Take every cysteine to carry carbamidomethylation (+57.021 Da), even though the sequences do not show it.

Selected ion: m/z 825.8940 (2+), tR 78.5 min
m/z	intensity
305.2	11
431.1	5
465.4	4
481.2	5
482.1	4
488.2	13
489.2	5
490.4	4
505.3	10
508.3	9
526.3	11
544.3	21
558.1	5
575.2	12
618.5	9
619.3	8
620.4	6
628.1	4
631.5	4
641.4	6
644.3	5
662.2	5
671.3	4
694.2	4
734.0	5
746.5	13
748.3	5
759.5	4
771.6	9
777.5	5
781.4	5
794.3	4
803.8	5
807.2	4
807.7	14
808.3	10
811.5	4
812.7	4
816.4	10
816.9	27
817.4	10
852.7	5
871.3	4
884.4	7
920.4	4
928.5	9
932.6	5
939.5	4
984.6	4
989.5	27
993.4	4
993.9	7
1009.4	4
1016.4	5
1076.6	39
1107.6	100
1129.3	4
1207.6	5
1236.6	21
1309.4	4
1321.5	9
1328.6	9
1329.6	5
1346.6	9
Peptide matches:
1) NTNNMSGWQLTVGTK, 99%
Modified residues: none
Chemical formula: C69H111N21O24S
Calculated mass: 1649.7832 Da
Bond coverage: 9 of 14
Protein's organism: Prymnesium parvum
Measured neutral mass: 1649.773 Da
Order taken from the database: N1-N3, T11-V12, G13-K15
Fragment ions:
305.2: y3+
488.2: y5-NH3+
489.2: y5-NH3+ iso1
505.3: y5+
558.1: b5-NH3+
575.2: b5+
618.5: y6+
644.3: b6-H2O+
662.2: b6+
746.5: y7+
816.9: precursor-H2O++
932.6: y8+
989.5: y9+
1016.4: b9-NH3+
1076.6: y10+
1129.3: b10-NH3+
1207.6: y11+
1321.5: y12+
1328.6: b12-H2O+
1346.6: b12+

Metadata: The sample under study is from Prymnesium parvum. Sample conditions: strain: 12B1; material: lyophilized cell pellet; extract: tryptic peptides (urea/SDS lysate). The enzyme used for digestion was trypsin. The mass spectrometer used was Orbitrap Fusion, with CID as the fragmentation method. MS2 resolution: low (0.5 m/z tolerance).